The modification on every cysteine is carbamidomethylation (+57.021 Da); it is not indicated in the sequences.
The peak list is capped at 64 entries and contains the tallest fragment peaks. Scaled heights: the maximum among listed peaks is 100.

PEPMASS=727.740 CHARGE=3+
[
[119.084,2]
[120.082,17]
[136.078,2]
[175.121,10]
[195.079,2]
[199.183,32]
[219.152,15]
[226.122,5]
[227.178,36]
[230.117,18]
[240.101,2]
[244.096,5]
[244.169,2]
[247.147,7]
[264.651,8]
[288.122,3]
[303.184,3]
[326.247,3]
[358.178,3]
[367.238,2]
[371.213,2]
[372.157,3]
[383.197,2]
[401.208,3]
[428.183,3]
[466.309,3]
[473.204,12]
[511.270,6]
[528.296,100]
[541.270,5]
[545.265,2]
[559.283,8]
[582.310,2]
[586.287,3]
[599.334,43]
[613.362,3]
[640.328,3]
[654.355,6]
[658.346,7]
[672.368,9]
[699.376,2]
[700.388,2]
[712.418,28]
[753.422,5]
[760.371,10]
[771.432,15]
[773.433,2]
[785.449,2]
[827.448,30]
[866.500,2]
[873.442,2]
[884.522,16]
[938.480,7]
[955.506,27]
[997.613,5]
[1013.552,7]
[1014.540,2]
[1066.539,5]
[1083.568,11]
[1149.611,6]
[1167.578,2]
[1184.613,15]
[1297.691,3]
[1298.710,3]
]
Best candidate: LLVSAESALITQQDLAPQQR, 0.99
Modified residues: none; Formula: C94H161N27O32; Calculated mass: 2180.1801 Da; Bonds covered: 15 of 19; Protein: Tumor necrosis factor receptor superfamily member 10B (TNFRSF10B, O14763); Location: 47-66; Species: Homo sapiens; Residues the ladder does not order: S4-E6, P17-Q18
Peak identities:
[
[119.084,2] "none"
[120.082,17] "none"
[136.078,2] "none"
[175.121,10] "y1"
[195.079,2] "none"
[199.183,32] "a2"
[219.152,15] "none"
[226.122,5] "internal PQ"
[227.178,36] "b2"
[230.117,18] "internal TQ"
[240.101,2] "none"
[244.096,5] "internal QD"
[244.169,2] "none"
[247.147,7] "none"
[264.651,8] "y4 2+"
[288.122,3] "internal SAE"
[303.184,3] "y2"
[326.247,3] "b3"
[358.178,3] "internal TQQ"
[367.238,2] "none"
[371.213,2] "none"
[372.157,3] "internal QQD"
[383.197,2] "none"
[401.208,3] "internal ESAL"
[428.183,3] "none"
[466.309,3] "b5-H2O"
[473.204,12] "internal TQQD"
[511.270,6] "y4-NH3"
[528.296,100] "y4"
[541.270,5] "none"
[545.265,2] "none"
[559.283,8] "none"
[582.310,2] "y5-NH3"
[586.287,3] "none"
[599.334,43] "y5"
[613.362,3] "b6"
[640.328,3] "none"
[654.355,6] "none"
[658.346,7] "none"
[672.368,9] "none"
[699.376,2] "none"
[700.388,2] "b7"
[712.418,28] "y6"
[753.422,5] "b8-H2O"
[760.371,10] "none"
[771.432,15] "b8"
[773.433,2] "none"
[785.449,2] "none"
[827.448,30] "y7"
[866.500,2] "b9-H2O"
[873.442,2] "none"
[884.522,16] "b9"
[938.480,7] "y8-NH3"
[955.506,27] "y8"
[997.613,5] "b10"
[1013.552,7] "none"
[1014.540,2] "none"
[1066.539,5] "y9-NH3"
[1083.568,11] "y9"
[1149.611,6] "none"
[1167.578,2] "y10-NH3"
[1184.613,15] "y10"
[1297.691,3] "y11"
[1298.710,3] "none"
]

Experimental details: Sample from Homo sapiens. Precursor fragmentation: HCD.